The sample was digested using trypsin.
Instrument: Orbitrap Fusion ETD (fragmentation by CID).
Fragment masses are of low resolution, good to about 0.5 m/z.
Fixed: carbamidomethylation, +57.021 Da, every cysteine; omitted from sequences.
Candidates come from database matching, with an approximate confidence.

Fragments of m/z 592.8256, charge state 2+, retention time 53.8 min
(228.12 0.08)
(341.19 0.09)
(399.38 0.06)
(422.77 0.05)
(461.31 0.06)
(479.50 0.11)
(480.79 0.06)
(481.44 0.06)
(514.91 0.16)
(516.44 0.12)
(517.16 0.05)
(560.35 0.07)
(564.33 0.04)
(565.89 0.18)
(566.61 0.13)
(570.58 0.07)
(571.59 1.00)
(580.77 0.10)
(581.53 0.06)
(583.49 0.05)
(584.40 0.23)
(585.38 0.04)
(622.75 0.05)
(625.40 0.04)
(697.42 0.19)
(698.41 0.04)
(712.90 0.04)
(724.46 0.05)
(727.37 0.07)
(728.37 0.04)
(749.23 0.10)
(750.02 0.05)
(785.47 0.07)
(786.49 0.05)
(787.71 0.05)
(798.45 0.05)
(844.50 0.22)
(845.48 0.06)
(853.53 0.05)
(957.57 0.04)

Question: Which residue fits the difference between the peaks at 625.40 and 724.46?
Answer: The gap comes to 99.06. The residue that fits is valine (V), residue mass 99.07.

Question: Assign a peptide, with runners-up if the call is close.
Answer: (carb)-LALFHVEQGK
Reliability: fairly high

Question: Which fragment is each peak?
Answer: 461.31 (y4) | 560.35 (y5 +V) | 697.42 (y6 +H) | 844.50 (y7 +F) | 422.77 (y7²⁺) | 957.57 (y8 +L) | 479.50 (y8²⁺) | 514.91 (y9²⁺ +A) | 228.12 (b2 +(carb)-LA) | 341.19 (b3 +L) | 625.40 (b5 +FH) | 724.46 (b6 +V) | 853.53 (b7 +E) | 698.41 (y6+i) | 845.48 (y7+i)

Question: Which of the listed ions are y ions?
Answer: y4, y5, y6, y7, y8 and y9.